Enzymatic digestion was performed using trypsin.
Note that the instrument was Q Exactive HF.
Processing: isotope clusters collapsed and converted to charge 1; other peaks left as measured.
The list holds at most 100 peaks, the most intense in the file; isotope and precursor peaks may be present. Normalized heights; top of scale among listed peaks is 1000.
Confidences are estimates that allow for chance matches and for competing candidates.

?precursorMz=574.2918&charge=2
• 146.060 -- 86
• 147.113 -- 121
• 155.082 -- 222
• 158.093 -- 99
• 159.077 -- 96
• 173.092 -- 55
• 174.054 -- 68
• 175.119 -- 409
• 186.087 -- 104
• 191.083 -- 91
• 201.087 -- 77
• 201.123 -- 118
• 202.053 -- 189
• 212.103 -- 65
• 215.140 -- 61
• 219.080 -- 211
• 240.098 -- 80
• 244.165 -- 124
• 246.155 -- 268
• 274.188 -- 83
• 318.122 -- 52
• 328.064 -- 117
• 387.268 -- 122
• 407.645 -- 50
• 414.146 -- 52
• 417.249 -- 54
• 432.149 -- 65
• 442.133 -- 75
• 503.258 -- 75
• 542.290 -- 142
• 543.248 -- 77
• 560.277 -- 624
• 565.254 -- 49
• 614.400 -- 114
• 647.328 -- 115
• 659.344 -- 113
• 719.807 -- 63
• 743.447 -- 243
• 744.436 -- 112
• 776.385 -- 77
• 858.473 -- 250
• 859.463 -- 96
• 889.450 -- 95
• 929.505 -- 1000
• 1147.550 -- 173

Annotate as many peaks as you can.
[(175.119, "y1"), (274.188, "y2"), (387.268, "y3"), (614.400, "y5"), (743.447, "y6"), (858.473, "y7"), (929.505, "y8"), (219.080, "b2"), (158.093, "y1-NH3"), (155.082, "b2-CH4SO"), (191.083, "a2"), (542.290, "precursor-CH4SO^2")]

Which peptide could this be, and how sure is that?
AM[+15.9949]ADENIIVR (0.99)